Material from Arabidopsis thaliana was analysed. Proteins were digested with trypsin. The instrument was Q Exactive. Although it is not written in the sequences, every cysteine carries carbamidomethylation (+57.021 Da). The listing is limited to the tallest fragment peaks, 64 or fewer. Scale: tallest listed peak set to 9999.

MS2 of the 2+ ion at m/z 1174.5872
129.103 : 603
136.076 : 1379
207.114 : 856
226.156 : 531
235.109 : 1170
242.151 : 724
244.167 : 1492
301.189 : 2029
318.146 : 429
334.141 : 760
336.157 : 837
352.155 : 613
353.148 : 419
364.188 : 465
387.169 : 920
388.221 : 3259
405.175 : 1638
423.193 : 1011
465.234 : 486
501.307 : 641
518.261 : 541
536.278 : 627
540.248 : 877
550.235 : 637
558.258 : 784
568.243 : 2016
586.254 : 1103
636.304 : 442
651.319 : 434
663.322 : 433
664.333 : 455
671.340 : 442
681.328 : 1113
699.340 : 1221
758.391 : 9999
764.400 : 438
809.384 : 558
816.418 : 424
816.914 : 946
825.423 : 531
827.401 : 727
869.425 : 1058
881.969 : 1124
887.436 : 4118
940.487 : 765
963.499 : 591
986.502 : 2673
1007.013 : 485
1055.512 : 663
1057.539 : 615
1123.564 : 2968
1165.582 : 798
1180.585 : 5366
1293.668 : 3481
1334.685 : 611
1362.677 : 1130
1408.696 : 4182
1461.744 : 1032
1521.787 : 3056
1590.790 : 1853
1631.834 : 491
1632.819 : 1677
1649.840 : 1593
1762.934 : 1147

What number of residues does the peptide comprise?
It has 21 residues.

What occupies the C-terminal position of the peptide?
That is lysine (K).

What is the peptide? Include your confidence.
  AYTSYLQLDLGHVEPCISGPK (prob. 99%)

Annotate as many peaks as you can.
y2 244.167; y3 301.189; y4 388.221; y5 501.307; y7 758.391; y8 887.436; y9 986.502; y10 1123.564; y11 1180.585; y12 1293.668; y13 1408.696; y14 1521.787; y15 1649.840; y15^2 825.423; y16 1762.934; y16^2 881.969; y17^2 963.499; y18^2 1007.013; y19^2 1057.539; b2 235.109; b3 336.157; b4 423.193; b5 586.254; b6 699.340; b7 827.401; b8 940.487; b9 1055.512; b12 1362.677; b13 1461.744; b14 1590.790; y1-H2O 129.103; y2-H2O 226.156; y8-H2O 869.425; y15-H2O 1631.834; y15-NH3 1632.819; y15-H2O^2 816.418; y15-NH3^2 816.914; b3-H2O 318.146; b4-H2O 405.175; b5-H2O 568.243; b6-H2O 681.328; b7-H2O 809.384; a2 207.114; a5 558.258; a6 671.340; a12 1334.685; precursor-H2O^2 1165.582; internal LQ 242.151; internal YTS-H2O 334.141; internal YTS 352.155; internal SYL 364.188; internal TSYL 465.234; Imm-Y 136.076

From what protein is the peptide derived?
Aconitate hydratase 2, mitochondrial (ACO2, Q94A28), residues 455 to 475; the same sequence is also encoded elsewhere (other genes: 3).